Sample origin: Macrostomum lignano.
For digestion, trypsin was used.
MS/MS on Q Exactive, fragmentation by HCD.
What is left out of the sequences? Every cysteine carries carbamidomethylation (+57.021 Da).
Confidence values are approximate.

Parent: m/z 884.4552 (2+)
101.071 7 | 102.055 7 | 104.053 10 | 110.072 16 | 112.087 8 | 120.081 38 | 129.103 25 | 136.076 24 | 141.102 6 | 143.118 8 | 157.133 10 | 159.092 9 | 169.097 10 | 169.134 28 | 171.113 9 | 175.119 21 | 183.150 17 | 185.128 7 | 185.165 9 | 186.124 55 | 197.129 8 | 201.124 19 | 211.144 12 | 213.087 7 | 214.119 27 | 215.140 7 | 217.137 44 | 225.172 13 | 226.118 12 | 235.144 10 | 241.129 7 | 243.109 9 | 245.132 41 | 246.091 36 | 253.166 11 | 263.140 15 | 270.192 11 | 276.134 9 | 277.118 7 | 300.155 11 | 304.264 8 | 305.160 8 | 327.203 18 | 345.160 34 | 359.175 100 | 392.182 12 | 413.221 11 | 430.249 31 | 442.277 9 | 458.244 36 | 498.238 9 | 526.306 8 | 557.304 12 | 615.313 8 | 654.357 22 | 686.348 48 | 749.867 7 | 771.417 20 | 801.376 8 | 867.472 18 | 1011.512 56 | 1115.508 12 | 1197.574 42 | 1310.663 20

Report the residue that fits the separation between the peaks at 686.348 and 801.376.
Subtraction gives 115.028, which matches the residue mass of aspartate (D) (115.027).

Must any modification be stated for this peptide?
None to report.

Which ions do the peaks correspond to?
557.304 -> y5, 686.348 -> y6, 801.376 -> y7, 1011.512 -> y9, 1197.574 -> y11, 1310.663 -> y12, 245.132 -> b2, 359.175 -> b3, 458.244 -> b4, 217.137 -> a2, 430.249 -> a4, 300.155 -> int. IGE, 327.203 -> int. NVI, 345.160 -> int. MNV, 102.055 -> imm(E), 104.053 -> imm(M), 112.087 -> imm(R-NH3)

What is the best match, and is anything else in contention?
IMNVIGEPIDERGPID 99%

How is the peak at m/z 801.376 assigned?
m/z 801.376 = y7; the last 7 residues (DERGPID), charge 1+.

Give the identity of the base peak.
m/z 359.175 is assigned as b3, that is, the first 3 residues (IMN), charge 1+.

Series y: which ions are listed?
y5, y6, y7, y9, y11 and y12.

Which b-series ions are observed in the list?
b2, b3 and b4.